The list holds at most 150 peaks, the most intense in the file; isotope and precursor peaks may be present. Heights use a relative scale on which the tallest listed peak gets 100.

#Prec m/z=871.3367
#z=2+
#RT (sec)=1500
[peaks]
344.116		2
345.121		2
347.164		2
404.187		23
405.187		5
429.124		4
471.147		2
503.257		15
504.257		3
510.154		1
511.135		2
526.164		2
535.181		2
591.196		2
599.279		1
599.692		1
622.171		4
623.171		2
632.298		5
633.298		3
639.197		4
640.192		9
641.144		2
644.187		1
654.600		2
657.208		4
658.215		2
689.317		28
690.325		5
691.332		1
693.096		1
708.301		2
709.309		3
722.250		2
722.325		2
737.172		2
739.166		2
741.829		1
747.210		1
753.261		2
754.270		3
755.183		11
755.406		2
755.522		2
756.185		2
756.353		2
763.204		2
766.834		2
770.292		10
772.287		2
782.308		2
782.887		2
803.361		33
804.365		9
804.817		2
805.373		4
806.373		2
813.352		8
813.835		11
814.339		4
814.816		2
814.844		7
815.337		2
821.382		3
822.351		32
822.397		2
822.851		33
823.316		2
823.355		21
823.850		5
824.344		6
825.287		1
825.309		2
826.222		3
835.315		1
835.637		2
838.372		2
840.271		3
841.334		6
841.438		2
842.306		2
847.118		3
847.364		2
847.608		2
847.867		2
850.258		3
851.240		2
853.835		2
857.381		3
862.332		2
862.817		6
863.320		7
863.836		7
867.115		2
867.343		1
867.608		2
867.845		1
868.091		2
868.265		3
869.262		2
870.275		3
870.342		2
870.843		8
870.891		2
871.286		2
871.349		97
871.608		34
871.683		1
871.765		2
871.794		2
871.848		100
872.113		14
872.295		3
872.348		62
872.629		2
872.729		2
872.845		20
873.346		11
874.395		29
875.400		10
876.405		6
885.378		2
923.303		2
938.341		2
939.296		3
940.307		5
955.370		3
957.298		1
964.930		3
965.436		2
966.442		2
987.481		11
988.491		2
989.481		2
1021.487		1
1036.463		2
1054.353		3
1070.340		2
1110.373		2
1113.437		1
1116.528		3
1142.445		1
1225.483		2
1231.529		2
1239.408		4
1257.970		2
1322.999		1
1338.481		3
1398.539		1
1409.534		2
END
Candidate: GGNDS(+79.97)DELANGEVGGDR
Chance of being right: 0.99
Mods: phosphorylation on S5
Explained intensity: 40%
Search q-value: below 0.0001
Protein match: Transport and Golgi organization protein 1 homolog (MIA3, Q5JRA6)
Taxon: Homo sapiens
Observed mass: 1740.659 Da
Explained peaks: 347.164 -> y3, 404.187 -> y4, 503.257 -> y5, 632.298 -> y6, 689.317 -> y7, 803.361 -> y8, 874.395 -> y9, 987.481 -> y10, 1116.528 -> y11, 1231.529 -> y12, 1398.539 -> y13, 344.116 -> b4, 755.183 -> b7, 868.265 -> b8, 939.296 -> b9, 1110.373 -> b11, 1239.408 -> b12, 1338.481 -> b13, 857.381 -> y9-NH3, 708.301 -> y14-H3PO4 2+, 657.208 -> b7-H3PO4, 737.172 -> b7-H2O, 770.292 -> b8-H3PO4, 850.258 -> b8-H2O, 851.240 -> b8-NH3, 841.334 -> b9-H3PO4, 955.370 -> b10-H3PO4, 840.271 -> a8, 822.351 -> parent-H3PO4 2+, 862.332 -> parent-H2O 2+, 862.817 -> parent-NH3 2+, 405.187 -> y4 M+1, 504.257 -> y5 M+1, 633.298 -> y6 M+1, 658.215 -> b7-H3PO4 M+1, 690.325 -> y7 M+1, 691.332 -> y7 M+2, 756.185 -> b7 M+1, 804.365 -> y8 M+1, 805.373 -> y8 M+2, 806.373 -> y8 M+3, 822.851 -> parent-H3PO4 2+ M+1, 823.355 -> parent-H3PO4 2+ M+2, 823.850 -> parent-H3PO4 2+ M+3, 863.320 -> parent-NH3 2+ M+1, 869.262 -> b8 M+1, 875.400 -> y9 M+1, 876.405 -> y9 M+2, 988.491 -> y10 M+1

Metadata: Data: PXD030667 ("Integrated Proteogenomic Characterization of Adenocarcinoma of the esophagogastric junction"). Sample origin: Homo sapiens. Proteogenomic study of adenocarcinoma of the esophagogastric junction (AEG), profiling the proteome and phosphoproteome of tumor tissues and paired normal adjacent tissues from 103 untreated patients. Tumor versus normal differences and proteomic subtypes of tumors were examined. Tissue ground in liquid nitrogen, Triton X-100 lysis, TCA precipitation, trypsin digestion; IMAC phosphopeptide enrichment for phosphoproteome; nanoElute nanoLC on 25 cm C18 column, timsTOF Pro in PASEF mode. Protease for the digest: trypsin.